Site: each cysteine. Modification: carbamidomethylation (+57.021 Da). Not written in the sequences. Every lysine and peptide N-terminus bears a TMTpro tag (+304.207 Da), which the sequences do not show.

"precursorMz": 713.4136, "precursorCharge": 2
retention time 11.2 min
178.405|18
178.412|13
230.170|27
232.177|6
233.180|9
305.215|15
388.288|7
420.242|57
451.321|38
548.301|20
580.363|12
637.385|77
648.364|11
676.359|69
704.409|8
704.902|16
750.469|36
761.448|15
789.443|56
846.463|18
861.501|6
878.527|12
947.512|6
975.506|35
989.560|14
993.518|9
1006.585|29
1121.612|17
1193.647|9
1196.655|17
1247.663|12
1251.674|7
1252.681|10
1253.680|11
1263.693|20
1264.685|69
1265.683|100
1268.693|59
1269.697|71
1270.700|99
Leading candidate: DQQIGEK
Probability correct: 0.99
Molecular formula: C49[13C]14H106N12[15N]4O20
Monoisotopic mass: 1424.8120 Da
Share of listed intensity explained: 48%
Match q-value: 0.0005
Protein match: DNA replication licensing factor MCM2 (MCM2, P49736)
Position in protein: 470-476
Stretches of unproven order: none
Annotated peaks:
305.215 tag ion
420.242 b1+
451.321 y1+
548.301 b2+
580.363 y2+
637.385 y3+
648.364 a3+
676.359 b3+
704.409 precursor-H2O++
704.902 precursor-NH3++
750.469 y4+
761.448 a4+
789.443 b4+
846.463 b5+
861.501 y5-NH3+
878.527 y5+
947.512 a6+
975.506 b6+
989.560 y6-NH3+
1006.585 y6+

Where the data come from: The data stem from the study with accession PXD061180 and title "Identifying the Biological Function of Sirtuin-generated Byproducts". Organism: Homo sapiens. Conditions of this sample: strain: HCT116; material: cell lysate; extract: soluble fraction after 48-58 °C heat gradient; multiplexed treatments: water control, O-acetyl-ADP-ribose, ADP-ribose, nicotinamide, NAD, AMP (1 mM each). The peptides come from proteins digested with trypsin. Acquisition details: instrument Orbitrap Fusion Lumos, fragmentation HCD.